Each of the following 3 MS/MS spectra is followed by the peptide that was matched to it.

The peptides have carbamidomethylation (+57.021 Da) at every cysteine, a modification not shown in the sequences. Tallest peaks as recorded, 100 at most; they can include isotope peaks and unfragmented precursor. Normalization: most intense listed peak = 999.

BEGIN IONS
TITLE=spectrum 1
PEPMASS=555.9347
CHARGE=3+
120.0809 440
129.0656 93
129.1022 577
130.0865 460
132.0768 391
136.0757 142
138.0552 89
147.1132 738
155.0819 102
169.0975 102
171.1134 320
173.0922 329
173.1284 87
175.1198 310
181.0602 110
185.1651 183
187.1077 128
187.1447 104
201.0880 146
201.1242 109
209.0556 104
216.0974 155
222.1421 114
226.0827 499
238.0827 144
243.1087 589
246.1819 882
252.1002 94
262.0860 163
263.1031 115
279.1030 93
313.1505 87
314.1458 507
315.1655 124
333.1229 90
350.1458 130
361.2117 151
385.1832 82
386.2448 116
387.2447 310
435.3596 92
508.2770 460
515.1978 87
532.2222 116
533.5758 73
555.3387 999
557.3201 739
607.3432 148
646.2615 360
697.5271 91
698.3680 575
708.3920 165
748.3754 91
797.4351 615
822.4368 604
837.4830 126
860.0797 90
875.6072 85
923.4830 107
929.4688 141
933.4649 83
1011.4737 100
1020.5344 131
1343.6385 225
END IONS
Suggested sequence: NQAAM[Oxidation]NPTNTVFDVK
Match probability: 99%
Runners-up: none
Modifications: oxidation on M5 | Monoisotopic mass: 1664.7828 Da | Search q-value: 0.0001 | Order not shown by the fragments: N1-Q2
Explained peaks:
mz,ion
120.0809,immonium F
129.1022,y1-H2O
130.0865,y1-NH3
147.1132,y1
173.1284,int TV-CO
201.1242,int TV
216.0974,int TN
226.0827,b2-NH3
243.1087,b2
246.1819,y2
262.0860,int M[Oxidation]N
263.1031,int FD
313.1505,int NPT
314.1458,b3
315.1655,int NTV
333.1229,int AM[Oxidation]N
361.2117,y3
385.1832,b4
508.2770,y4
532.2222,b5
607.3432,y5
646.2615,b6
708.3920,y6
822.4368,y7
923.4830,y8
1020.5344,y9

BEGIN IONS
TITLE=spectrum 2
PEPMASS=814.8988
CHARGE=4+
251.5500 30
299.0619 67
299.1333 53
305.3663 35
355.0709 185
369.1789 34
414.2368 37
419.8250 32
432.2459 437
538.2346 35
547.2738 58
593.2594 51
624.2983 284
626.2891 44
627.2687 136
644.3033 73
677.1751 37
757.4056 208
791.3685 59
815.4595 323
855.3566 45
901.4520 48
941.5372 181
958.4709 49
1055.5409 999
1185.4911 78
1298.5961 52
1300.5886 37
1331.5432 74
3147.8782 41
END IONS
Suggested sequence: QATSGQAFPQM[Oxidation]VFDHWQILPGGSPLDPTSK
Match probability: 90%
Runners-up: none
Modifications: oxidation on M11 | Monoisotopic mass: 3255.5659 Da | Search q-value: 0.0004 | Order not shown by the fragments: Q1-A7, P9-L19, G22-S23, P24-L25, P27-K30
Explained peaks:
mz,ion
299.1333,int PGGS
414.2368,y4-H2O
432.2459,y4
547.2738,y5
626.2891,b7-H2O
627.2687,b7-NH3
644.3033,b7
757.4056,y7
791.3685,b8
901.4520,y9
958.4709,y10
1055.5409,y11

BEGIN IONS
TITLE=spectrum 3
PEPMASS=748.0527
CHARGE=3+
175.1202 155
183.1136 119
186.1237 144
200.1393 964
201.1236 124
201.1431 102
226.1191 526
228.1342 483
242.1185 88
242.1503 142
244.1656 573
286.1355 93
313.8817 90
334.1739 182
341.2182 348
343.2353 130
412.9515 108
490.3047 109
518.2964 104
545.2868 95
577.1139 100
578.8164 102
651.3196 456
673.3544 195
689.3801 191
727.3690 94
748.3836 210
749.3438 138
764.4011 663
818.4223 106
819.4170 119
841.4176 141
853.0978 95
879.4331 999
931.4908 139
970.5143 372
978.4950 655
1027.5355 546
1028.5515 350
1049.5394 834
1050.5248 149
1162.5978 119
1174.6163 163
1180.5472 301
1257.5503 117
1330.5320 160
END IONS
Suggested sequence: NILLDANENAFGPSLQSDVPK
Match probability: 90%
Runners-up: none
Modifications: none | Monoisotopic mass: 2241.1277 Da | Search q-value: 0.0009 | Order not shown by the fragments: N1-I2, L4-A10, P13-L15, S17-D18, P20-K21
Explained peaks:
mz,ion
200.1393,a2
201.1431,a2+i
228.1342,b2
244.1656,y2
341.2182,b3
343.2353,y3
545.2868,y5
673.3544,y6
970.5143,y9
1027.5355,y10
1050.5248,b10-H2O
1174.6163,y11

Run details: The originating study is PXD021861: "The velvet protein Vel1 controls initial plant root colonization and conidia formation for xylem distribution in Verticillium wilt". The sample was taken from Verticillium dahliae JR2. The protease here was trypsin. Acquisition was done on Q Exactive HF. The peak lists were processed by MaxQuant, which moves fragments of known charge to their 1+ m/z.